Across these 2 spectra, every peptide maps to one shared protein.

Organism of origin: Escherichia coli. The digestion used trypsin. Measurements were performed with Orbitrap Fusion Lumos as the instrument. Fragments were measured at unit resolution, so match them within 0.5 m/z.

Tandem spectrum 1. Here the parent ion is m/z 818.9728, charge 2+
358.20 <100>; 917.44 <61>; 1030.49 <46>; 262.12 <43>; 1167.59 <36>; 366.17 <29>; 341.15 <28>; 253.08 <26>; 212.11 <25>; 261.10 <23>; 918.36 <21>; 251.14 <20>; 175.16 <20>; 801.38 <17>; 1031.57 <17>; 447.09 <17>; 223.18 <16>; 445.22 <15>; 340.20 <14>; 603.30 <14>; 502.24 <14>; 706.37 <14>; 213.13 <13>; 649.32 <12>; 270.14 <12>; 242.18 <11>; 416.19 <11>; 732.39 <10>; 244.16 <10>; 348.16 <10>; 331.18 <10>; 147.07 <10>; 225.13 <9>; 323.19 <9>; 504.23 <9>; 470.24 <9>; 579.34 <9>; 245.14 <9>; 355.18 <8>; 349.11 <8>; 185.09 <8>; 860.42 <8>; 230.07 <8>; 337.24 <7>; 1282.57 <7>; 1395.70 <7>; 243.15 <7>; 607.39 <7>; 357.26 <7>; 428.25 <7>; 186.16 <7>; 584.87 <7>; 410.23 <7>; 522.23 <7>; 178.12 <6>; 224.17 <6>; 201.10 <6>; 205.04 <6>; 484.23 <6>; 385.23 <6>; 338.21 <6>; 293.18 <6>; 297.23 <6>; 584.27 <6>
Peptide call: LKLDHLGKEVLESR
Probability: 0.99
Other candidates: -
Fragment annotation:
175.16 y1
262.12 y2
504.23 y4
603.30 y5
732.39 y6
860.42 y7
917.44 y8
1030.49 y9
1167.59 y10
584.27 y10++
1282.57 y11
1395.70 y12
242.18 b2
355.18 b3
470.24 b4
607.39 b5
244.16 y2-H2O
225.13 b2-NH3
337.24 b3-H2O
579.34 a5
918.36 y8 isotope
1031.57 y9 isotope

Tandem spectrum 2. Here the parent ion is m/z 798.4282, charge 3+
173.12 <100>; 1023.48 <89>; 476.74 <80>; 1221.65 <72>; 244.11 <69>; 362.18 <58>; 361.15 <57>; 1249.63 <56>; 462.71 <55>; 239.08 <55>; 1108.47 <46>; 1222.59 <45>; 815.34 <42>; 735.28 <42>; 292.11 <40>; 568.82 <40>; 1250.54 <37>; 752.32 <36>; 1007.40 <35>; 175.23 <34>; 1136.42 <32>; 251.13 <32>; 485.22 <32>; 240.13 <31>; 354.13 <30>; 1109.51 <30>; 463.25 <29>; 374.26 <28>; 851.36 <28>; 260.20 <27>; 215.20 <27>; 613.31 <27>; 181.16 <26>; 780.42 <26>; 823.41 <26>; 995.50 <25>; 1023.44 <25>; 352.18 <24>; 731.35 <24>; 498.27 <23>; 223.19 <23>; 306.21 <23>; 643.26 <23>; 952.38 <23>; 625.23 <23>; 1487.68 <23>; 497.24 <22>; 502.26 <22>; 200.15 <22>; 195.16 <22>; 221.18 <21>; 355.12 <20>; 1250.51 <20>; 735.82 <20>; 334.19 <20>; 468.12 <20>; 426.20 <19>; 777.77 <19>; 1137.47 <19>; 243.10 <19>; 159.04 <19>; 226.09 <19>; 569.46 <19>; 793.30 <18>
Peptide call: TAAAADRTGHALLHTLYQQNLK
Probability: 0.99
Other candidates: -
Fragment annotation:
260.20 y2
374.26 y3
502.26 y4
793.30 y6
1007.40 y8
173.12 b2
244.11 b3
815.34 b9
952.38 b10
476.74 b10++
1023.48 b11
1136.42 b12
568.82 b12++
1249.63 b13
625.23 b13++
463.25 b14+++
1487.68 b15
243.10 y2-NH3
485.22 y4-NH3
613.31 y5-NH3
226.09 b3-H2O
995.50 y17-H2O++ or a11
1137.47 b12 isotope
1250.51 b13 isotope

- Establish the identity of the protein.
  Succinate dehydrogenase flavoprotein subunit (sdhA, P0AC43).

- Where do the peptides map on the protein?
  TAAAADRTGHALLHTLYQQNLK (134-155), LKLDHLGKEVLESR (313-326).

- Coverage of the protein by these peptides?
  6% coverage, from 36 of 588 residues.